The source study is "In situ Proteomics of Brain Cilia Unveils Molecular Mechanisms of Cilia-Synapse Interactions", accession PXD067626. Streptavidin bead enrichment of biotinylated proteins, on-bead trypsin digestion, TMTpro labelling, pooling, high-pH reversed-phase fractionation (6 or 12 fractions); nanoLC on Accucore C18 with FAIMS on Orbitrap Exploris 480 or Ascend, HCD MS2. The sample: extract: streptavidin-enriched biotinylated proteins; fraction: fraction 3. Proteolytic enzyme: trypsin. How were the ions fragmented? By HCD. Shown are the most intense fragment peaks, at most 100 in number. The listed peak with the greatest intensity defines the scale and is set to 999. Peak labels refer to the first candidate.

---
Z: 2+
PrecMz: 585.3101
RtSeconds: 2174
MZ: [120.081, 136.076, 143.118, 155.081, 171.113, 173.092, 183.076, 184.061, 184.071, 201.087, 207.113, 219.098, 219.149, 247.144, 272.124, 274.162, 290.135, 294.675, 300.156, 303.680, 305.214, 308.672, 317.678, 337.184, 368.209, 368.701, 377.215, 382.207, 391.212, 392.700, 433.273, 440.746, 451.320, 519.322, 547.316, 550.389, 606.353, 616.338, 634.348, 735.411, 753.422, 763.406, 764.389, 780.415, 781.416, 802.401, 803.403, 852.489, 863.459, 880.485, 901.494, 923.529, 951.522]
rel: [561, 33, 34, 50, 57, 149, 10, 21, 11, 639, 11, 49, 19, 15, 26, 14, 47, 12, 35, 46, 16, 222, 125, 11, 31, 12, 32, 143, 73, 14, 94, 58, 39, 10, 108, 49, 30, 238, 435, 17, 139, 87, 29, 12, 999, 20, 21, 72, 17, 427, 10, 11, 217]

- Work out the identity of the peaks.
  219.098: y2
290.135: y3
433.273: b1
547.316: b2
634.348: b3
781.416: b4
880.485: b5
951.522: b6
201.087: y2-H2O
272.124: y3-H2O
616.338: b3-H2O
763.406: b4-H2O
764.389: b4-NH3
863.459: b5-NH3
519.322: a2
606.353: a3
753.422: a4
852.489: a5
923.529: a6
143.118: VA-CO internal
171.113: VA internal
219.149: FV-CO internal
247.144: FV internal
300.156: VAE internal
120.081: F immonium
305.214: whole tag

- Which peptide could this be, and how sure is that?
  [TMTpro]-QNSFVAEA, 99%

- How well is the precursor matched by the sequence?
  Compared with the calculated m/z (585.3097), the error amounts to +0.6 ppm.

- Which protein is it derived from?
  Coatomer subunit beta (Copb1, Q9JIF7), residues 578 to 585.

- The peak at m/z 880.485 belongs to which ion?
  The annotation at m/z 880.485 is b5, which stands for the first 5 residues (QNSFV), charge 1+.

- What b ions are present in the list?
  b1, b2, b3, b4, b5 and b6.